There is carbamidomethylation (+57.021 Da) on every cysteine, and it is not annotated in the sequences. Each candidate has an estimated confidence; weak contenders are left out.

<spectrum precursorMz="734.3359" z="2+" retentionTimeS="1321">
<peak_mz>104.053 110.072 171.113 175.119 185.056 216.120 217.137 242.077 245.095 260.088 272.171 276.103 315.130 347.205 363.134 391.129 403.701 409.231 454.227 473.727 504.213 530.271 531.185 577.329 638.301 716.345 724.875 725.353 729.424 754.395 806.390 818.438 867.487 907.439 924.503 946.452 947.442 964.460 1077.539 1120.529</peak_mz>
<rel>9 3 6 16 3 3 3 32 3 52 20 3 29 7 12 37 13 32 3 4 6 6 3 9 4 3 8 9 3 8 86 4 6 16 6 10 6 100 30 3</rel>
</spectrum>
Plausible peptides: {"DSGMIGTPANDHPR": "99%"}
Modified residues: none
Elemental formula: C59H94N20O22S
Mass error: +0.0 ppm
Share of listed intensity explained: 82%
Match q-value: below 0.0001
Species: Frankia alni
Precursor neutral mass: 1466.657 Da
Order taken from the database: D1-G3, P8-A9, N10-D11
Identified fragments: immonium M (104.053); immonium H (110.072); internal-IG (171.113); y(1)+ (175.119); b(2)-H2O+ (185.056); b(3)-H2O+ (242.077); b(3)+ (260.088); y(2)+ (272.171); internal-SGM (276.103); a(4)+ (363.134); b(4)+ (391.129); y(7)++ (403.701); y(3)+ (409.231); y(8)++ (454.227); y(9)-H2O++ (473.727); b(5)+ (504.213); y(10)-H2O++ (530.271); y(5)+ (638.301); y(7)+ (806.390); y(8)+ (907.439); y(9)-H2O+ (946.452); y(9)-NH3+ (947.442); y(9)+ (964.460); y(10)+ (1077.539)

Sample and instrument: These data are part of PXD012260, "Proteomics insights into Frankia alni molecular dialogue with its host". The sample material stems from Frankia alni ACN14a. Experimental condition: strain: ACN14a. Peptides were produced with trypsin as the protease. For these measurements the instrument was Q Exactive.